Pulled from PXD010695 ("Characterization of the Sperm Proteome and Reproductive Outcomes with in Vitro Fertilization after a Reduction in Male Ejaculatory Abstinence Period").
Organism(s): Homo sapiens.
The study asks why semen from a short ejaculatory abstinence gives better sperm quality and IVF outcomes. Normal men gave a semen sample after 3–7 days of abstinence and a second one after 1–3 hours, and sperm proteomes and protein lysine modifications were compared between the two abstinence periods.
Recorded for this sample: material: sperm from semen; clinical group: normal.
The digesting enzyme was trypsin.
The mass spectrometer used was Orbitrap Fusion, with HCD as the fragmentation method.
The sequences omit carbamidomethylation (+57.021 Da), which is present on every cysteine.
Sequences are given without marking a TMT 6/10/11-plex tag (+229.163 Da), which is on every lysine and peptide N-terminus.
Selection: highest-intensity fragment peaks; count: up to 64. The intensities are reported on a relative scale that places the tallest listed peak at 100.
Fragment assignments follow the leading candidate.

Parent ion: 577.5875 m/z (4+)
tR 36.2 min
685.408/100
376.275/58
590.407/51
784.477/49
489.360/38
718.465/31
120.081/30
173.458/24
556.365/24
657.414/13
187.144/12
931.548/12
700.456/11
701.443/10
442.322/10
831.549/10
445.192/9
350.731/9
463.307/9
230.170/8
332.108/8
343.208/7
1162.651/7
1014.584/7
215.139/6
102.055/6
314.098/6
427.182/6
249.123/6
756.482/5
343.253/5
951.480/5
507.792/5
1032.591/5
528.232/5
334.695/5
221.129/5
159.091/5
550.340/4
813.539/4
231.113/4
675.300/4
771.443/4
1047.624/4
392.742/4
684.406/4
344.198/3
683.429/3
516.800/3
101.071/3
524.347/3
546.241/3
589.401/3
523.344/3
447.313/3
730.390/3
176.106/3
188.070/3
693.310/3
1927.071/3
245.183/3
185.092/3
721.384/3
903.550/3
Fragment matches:
  376.28 y1 +K
  489.36 y2 +L
  245.18 y2(2+)
  590.41 y3 +T
  718.47 y4 +Q
  831.55 y5 +L
  1047.62 y7 +DT
  1162.65 y8 +D
  343.25 b1 +L
  442.32 b2 +V
  556.37 b3 +N
  685.41 b4 +E
  784.48 b5 +V
  931.55 b6 +F
  1032.59 b7 +T
  700.46 y4-H2O
  701.44 y4-NH3
  350.73 y4-H2O(2+)
  813.54 y5-H2O
  1014.58 b7-H2O
  657.41 a4
  756.48 a5
  903.55 a6
  187.14 int. TI-CO
  215.14 int. TI
  221.13 int. FT-CO
  231.11 int. FT-H2O
  249.12 int. FT
  314.10 int. DDT-H2O
  332.11 int. DDT
  445.19 int. TIDD
  101.07 immonium Q
  102.06 immonium E
  120.08 immonium F
  230.17 tag ion
Proposed sequence: LVNEVFTIDDTLQTLK, 99%
PTMs: only the fixed ones; Monoisotopic mass: 2306.3139 Da; Error: +3.0 ppm; Backbone bonds with an ion: 14 of 15; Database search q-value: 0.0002; Protein match: Tektin-5 (TEKT5, Q96M29); Residues: 415-430; Taxon: Homo sapiens; Precursor neutral mass: 2306.321 Da